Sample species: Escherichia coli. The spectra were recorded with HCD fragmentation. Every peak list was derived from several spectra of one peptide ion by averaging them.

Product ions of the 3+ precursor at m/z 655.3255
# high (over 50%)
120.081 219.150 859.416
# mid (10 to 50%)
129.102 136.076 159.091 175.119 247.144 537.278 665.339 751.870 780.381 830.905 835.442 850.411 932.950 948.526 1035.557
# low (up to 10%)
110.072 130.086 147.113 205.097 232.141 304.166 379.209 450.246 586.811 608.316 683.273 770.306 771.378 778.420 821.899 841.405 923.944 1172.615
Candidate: VFGTGGTGDHSLGLGASAFGR
Confidence: secure
Modified residues: none; Matched intensity: 89%; Backbone bonds with an ion: 17 of 20
Fragment matches: immonium H 110.072, immonium F 120.081, y1 175.119, int(FG) 205.097, a2 219.150, y2 232.141, b2 247.144, b3 304.166, y3 379.209, y4 450.246, y5 537.278, y12++ 586.811, y6 608.316, y7 665.339, y16++ 751.870, y17-H2O++ 771.378, y8 778.420, y17++ 780.381, y18-H2O++ 821.899, y18++ 830.905, y9 835.442, y19-H2O++ 850.411, y19++ 859.416, y20-H2O++ 923.944, y20++ 932.950, y10 948.526, y11 1035.557, y12 1172.615